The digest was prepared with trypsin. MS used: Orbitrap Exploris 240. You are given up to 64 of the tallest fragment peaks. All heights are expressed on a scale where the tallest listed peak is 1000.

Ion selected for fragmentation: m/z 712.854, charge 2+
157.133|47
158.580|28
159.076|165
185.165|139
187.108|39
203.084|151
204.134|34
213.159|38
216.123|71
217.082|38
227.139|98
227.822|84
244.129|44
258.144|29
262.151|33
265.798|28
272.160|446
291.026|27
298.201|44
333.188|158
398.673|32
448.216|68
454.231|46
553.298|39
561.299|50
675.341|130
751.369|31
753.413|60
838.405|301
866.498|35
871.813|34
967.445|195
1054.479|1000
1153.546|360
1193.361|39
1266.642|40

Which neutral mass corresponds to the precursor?
M = (m/z − 1.00728) × 2 = 1423.693 Da.

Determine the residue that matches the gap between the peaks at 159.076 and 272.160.
The peaks are 113.084 apart, matching leucine or isoleucine (L/I) with residue mass 113.084.

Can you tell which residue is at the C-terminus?
R, arginine.

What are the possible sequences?
1. SALVSEYNIDASR - 0.99

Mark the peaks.
y9 = 1054.479, b3 = 272.160, y10 = 1153.546, y7 = 838.405, y8 = 967.445, b2 = 159.076, y3 = 333.188, internal LV-CO = 185.165, y6 = 675.341, y4 = 448.216, y5 = 561.299, y11 = 1266.642, internal VS = 187.108, internal LV = 213.159, internal SE = 217.082, y2 = 262.151

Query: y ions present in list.
y2, y3, y4, y5, y6, y7, y8, y9, y10 and y11.

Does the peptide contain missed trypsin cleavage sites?
Missed cleavages: none.

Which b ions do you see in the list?
b2 and b3.